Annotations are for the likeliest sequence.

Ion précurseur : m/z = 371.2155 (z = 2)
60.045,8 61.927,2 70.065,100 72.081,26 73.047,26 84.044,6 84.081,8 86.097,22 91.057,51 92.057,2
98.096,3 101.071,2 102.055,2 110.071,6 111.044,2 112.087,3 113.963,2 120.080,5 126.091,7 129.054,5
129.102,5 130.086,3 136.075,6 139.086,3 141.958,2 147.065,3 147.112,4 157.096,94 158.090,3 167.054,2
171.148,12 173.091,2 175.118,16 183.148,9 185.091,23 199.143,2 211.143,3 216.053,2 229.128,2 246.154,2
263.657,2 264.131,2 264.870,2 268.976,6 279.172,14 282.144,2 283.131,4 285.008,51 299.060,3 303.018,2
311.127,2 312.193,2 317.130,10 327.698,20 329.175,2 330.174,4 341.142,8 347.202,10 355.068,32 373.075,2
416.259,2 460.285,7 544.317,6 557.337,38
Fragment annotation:
175.118  y1
557.337  y5
279.172  y5 2+
327.698  y6 2+
185.091  b2
158.090  y1-NH3
60.045  a1
157.096  a2
173.091  internal-TA
183.148  internal-PL-CO
211.143  internal-PL
70.065  imm. P
86.097  imm. L/I
112.087  imm. R-NH3
Peptide: SPLTAPR
Confidence: favoured
Other candidates: none

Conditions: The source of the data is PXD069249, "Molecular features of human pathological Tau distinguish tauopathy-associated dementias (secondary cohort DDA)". The sample was sourced from Homo sapiens. Conditions of this sample: material: brain tissue, Brodmann area 39; extract: sarkosyl-insoluble fraction; clinical group: corticobasal degeneration. Protease for the digest: trypsin. Instrument used: Q Exactive HF. Fragmentation used: HCD.